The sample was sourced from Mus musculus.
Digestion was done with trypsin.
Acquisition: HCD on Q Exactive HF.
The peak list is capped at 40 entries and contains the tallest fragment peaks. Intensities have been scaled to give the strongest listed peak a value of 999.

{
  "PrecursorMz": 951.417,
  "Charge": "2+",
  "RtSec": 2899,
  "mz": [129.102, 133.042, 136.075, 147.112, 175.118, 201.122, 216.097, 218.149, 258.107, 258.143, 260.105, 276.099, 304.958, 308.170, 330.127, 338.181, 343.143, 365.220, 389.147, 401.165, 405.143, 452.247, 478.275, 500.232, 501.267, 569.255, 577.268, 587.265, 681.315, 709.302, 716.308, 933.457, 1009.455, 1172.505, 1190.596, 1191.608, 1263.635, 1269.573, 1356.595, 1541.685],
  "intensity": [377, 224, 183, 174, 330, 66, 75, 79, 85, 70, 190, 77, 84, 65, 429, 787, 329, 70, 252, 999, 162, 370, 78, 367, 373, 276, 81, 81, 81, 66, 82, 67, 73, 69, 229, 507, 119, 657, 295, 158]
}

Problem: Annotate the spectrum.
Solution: 133.042: immonium C(cam) | 136.075: immonium Y | 175.118: y1 | 201.122: b2 | 343.143: b3-H2O | 577.268: y4 | 1009.455: y8 | 1172.505: y9 | 1269.573: y10 | 1356.595: y11 | 1541.685: y13

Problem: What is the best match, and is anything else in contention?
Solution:
- LSC(cam)GQSPYTETTSWER (almost certain, 99%)

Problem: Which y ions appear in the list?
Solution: y1, y4, y8, y9, y10, y11 and y13.

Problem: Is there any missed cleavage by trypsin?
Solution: No, none.

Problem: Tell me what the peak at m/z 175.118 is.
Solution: mz=175.118; ion=y1; description=the last residue (R), charge 1+

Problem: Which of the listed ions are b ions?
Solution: b2.